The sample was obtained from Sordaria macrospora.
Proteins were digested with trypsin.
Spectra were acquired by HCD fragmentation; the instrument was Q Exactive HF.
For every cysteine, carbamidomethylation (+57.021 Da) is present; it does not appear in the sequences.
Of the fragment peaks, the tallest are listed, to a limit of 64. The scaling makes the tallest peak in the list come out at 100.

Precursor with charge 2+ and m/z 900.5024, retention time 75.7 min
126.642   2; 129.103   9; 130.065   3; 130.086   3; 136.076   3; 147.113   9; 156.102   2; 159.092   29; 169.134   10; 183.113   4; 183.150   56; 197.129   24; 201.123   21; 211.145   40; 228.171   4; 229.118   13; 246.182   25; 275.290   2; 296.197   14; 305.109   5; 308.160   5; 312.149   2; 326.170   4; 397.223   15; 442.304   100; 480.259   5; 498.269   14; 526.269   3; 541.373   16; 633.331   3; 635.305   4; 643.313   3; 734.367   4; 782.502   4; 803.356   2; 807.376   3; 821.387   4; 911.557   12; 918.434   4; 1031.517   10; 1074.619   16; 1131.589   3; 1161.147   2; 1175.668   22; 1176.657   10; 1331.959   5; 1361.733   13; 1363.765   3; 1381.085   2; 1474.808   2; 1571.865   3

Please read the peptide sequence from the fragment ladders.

Precursor neutral mass is 1798.990 Da (m/z 900.5024, charge state 2+).

Series: y; read from: C-terminus; start: water plus a proton (19.018):
y1 147.113: +128.095 = K
y2 246.182: +99.069 = V
y4 442.304: +196.122 = possibly P + V
y5 541.373: +99.069 = V
y7 782.502: +241.129 = possibly L/I + Q
y8 911.557: +129.055 = E
y9 1074.619: +163.062 = Y
y10 1175.668: +101.049 = T
y11 1361.733: +186.065 = W
y12 1474.808: +113.075 = L/I
y13 1571.865: +97.057 = P
How far from the last y ion to MH+? 228.13 = an open gap

b series (read from the N-terminus; start 1.007, a proton):
b2 229.118: +228.111 = possibly D + L/I, or E + V, or M + P
b3 326.170: +97.052 = P

What the steps support is [228.111 Da]PLWTYE[241.129 Da]V[196.122 Da]VK; they leave the rest open. Read L as L or I.

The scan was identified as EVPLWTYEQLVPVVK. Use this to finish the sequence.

The gap of 228.111 is EV, calculated 228.111.
The gap of 241.129 is QL, calculated 241.143.
The gap of 196.122 is PV, calculated 196.121.
Total: 1798.987 Da calculated, 1798.990 Da from the precursor.

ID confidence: 0.99
Fragment ions:
* 129.103 = y1-H2O
* 130.086 = y1-NH3
* 136.076 = imm. Y
* 147.113 = y1
* 159.092 = imm. W
* 169.134 = internal VP-CO
* 183.150 = internal PL-CO
* 197.129 = internal VP
* 201.123 = a2
* 211.145 = internal PL
* 228.171 = y2-H2O
* 229.118 = b2
* 246.182 = y2
* 296.197 = internal VPV
* 308.160 = b3-H2O
* 326.170 = b3
* 397.223 = internal PLW
* 442.304 = y4
* 498.269 = internal PLWT
* 541.373 = y5
* 782.502 = y7
* 911.557 = y8
* 1074.619 = y9
* 1175.668 = y10
* 1361.733 = y11
* 1474.808 = y12
* 1571.865 = y13